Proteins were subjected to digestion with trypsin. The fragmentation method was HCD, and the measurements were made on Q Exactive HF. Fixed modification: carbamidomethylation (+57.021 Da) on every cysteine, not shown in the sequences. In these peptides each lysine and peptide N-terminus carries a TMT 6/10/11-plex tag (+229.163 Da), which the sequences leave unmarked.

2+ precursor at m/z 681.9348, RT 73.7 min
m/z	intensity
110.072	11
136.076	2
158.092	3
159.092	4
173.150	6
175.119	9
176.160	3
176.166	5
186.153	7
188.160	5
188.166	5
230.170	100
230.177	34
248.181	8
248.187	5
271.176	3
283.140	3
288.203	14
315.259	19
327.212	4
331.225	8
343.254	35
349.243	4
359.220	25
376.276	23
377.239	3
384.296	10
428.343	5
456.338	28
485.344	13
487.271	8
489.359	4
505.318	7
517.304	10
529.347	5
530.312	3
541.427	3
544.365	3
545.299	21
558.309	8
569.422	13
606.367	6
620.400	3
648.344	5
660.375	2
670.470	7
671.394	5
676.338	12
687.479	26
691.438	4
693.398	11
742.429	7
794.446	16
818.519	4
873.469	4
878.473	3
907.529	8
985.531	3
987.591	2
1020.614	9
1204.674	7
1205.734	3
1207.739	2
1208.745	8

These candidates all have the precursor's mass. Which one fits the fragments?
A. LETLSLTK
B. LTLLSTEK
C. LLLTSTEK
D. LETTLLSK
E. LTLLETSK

Option C.

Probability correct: 99%
Matched peaks: 230.170 = tag ion | 315.259 = a(1) | 343.254 = b(1) | 376.276 = y(1) | 428.343 = a(2) | 456.338 = b(2) | 505.318 = y(2) | 541.427 = a(3) | 569.422 = b(3) | 606.367 = y(3) | 670.470 = b(4) | 693.398 = y(4) | 794.446 = y(5) | 907.529 = y(6) | 987.591 = b(7) | 1020.614 = y(7)